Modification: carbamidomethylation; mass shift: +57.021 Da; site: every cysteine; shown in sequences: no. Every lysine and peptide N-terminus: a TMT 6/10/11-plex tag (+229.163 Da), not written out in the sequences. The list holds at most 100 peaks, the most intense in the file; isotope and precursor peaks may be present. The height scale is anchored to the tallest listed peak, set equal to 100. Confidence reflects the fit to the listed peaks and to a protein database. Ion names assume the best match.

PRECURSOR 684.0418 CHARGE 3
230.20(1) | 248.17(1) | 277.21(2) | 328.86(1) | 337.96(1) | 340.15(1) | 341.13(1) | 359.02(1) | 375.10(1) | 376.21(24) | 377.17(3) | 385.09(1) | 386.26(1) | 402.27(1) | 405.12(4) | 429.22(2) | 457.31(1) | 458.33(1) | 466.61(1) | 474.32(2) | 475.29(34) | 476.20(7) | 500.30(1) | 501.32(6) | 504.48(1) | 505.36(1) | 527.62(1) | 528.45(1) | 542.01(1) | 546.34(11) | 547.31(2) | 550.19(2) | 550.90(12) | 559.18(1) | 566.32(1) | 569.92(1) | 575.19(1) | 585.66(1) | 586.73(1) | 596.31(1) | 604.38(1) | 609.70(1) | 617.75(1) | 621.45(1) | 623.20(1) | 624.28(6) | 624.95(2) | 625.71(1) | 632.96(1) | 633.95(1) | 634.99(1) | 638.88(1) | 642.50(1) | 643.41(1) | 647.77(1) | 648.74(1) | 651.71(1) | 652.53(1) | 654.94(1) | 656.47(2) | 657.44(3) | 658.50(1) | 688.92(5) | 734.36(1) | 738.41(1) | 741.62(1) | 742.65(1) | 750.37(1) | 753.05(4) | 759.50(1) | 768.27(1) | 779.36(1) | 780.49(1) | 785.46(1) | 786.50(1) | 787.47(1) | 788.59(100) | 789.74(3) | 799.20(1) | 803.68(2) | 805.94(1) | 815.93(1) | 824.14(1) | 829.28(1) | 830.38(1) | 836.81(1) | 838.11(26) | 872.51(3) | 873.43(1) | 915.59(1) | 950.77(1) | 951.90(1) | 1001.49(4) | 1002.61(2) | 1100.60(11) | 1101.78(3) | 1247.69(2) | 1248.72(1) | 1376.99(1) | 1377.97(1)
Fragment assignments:
| m/z | ion |
|---|---|
| 376.21 | y1 +K |
| 475.29 | y2 +V |
| 546.34 | y3 +A |
| 803.68 | y5 +EQ |
| 547.31 | b3 +TES |
| 872.51 | b6 +DPI |
| 1001.49 | b7 +E |
| 501.32 | b7++ |
| 1100.60 | b8 +V |
| 550.90 | b8++ |
| 624.28 | b9++ +F |
| 688.92 | b10++ +E |
| 788.59 | b12++ +QA |
| 838.11 | b13++ +V |
| 656.47 | y4-H2O |
| 657.44 | y4-NH3 |
| 377.17 | y1 M+1 |
| 476.20 | y2 M+1 |
| 658.50 | y4-NH3 M+1 |
| 873.43 | b6 M+1 |
| 1002.61 | b7 M+1 |
| 1101.78 | b8 M+1 |
Sequences that fit:
- TESDPIEVFEQAVK (99%)
Modified residues: only the fixed ones | Monoisotopic mass: 2049.1036 Da | Precursor mass error: -0.0 ppm | Cleavages seen: 9 of 13 | Organism: Pelagomonas calceolata | Neutral mass: 2049.104 Da

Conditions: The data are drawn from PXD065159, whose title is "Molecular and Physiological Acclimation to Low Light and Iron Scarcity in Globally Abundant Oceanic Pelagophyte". The sample material stems from Pelagomonas calceolata. Sample details: strain: CCMP1756; material: cells; medium: Aquil synthetic seawater; mixed conditions: iron replete, deplete and resupply at high and low light, day and night, plus pooled reference; fraction: 4. The protein sample was treated with trypsin for digestion. Data were collected with CID fragmentation on LTQ Orbitrap Velos. Fragments were measured at unit resolution, so match them within 0.5 m/z.